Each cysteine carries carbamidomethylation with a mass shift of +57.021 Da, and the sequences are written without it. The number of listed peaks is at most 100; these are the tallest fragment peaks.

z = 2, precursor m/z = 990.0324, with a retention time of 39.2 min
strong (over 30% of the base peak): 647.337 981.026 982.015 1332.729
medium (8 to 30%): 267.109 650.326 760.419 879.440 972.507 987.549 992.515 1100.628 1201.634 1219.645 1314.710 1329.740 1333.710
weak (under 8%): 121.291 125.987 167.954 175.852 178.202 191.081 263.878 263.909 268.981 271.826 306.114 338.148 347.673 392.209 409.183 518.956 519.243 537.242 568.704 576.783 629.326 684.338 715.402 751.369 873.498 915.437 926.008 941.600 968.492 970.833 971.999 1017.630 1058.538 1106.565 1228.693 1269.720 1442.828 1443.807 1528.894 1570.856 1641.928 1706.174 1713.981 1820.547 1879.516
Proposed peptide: EHAAQLTQLNILPGTSTGK
ID confidence: secure, 98%
Elemental formula: C85H143N25O29
Calculated mass: 1978.0484 Da
Error: +1.0 ppm
Intensity explained: 71%
Bond coverage: 13 of 18
Precursor neutral mass: 1978.050 Da
Peak assignments:
267.109 → b2
338.148 → b3
392.209 → y4
409.183 → b4
537.242 → b5
629.326 → y7-H2O
647.337 → y7
650.326 → b6
715.402 → b13++
751.369 → b7
760.419 → y8
873.498 → y9
879.440 → b8
981.026 → precursor-H2O++
987.549 → y10
992.515 → b9
1100.628 → y11
1106.565 → b10
1201.634 → b11-H2O
1219.645 → b11
1228.693 → y12
1314.710 → b12-H2O
1329.740 → y13
1332.729 → b12
1442.828 → y14
1641.928 → y16

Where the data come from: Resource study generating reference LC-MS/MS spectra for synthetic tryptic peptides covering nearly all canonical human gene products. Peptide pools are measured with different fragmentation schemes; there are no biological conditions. Sample conditions: run type: standard. Note that fragmentation was by HCD. These are synthetic peptides, not a digest.